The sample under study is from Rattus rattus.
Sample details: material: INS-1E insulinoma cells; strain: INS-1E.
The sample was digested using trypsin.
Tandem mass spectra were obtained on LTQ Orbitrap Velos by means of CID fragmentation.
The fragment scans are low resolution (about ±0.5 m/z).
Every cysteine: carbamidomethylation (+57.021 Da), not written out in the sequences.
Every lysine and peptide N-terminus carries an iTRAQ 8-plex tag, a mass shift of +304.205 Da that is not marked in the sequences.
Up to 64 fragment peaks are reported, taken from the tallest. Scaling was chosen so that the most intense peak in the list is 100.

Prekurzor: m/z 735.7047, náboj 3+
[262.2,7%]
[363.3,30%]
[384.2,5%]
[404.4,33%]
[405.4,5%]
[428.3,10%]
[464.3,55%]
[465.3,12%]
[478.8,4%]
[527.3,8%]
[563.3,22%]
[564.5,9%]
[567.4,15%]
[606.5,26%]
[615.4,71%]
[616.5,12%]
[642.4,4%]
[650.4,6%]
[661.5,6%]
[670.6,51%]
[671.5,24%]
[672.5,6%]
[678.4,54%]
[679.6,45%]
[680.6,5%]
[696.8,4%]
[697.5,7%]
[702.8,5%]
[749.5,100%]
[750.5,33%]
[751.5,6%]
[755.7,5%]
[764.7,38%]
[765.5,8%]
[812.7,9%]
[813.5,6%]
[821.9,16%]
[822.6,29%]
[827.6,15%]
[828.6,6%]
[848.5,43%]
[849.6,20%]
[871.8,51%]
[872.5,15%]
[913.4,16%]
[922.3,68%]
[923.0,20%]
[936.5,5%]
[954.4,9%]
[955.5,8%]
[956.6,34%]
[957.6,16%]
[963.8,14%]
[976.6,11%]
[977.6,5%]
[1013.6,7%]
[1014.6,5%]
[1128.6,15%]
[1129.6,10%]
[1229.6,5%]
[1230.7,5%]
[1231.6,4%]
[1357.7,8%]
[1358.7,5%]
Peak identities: 262.2 = y2 | 363.3 = y3 | 464.3 = y4 | 563.3 = y5 | 678.4 = y6 | 749.5 = y7 | 848.5 = y8 | 976.6 = y9 | 404.4 = b1 | 567.4 = b2 | 827.6 = b4 | 956.6 = b5 | 478.8 = b5++ | 1013.6 = b6 | 1128.6 = b7 | 1229.6 = b8 | 615.4 = b8++ | 1357.7 = b9 | 764.7 = b11++ | 821.9 = b12++ | 871.8 = b13++ | 922.3 = b14++ | 606.5 = b8-H2O++ | 670.6 = b9-H2O++ | 755.7 = b11-H2O++ | 963.8 = b15-H2O++ | 405.4 = b1 13C | 465.3 = y4 13C | 750.5 = y7 13C | 828.6 = b4 13C | 849.6 = y8 13C | 957.6 = b5 13C | 977.6 = y9 13C | 1014.6 = b6 13C | 1129.6 = b7 13C | 1230.7 = b8 13C | 1358.7 = b9 13C
Likeliest peptide: VYM[+15.9949]LEGDTQVADVTTSR, probability 0.99
Chemical formula: C86[13C]7H153N24[15N]O34S; Bond coverage: 14 of 16; Observed mass: 2204.092 Da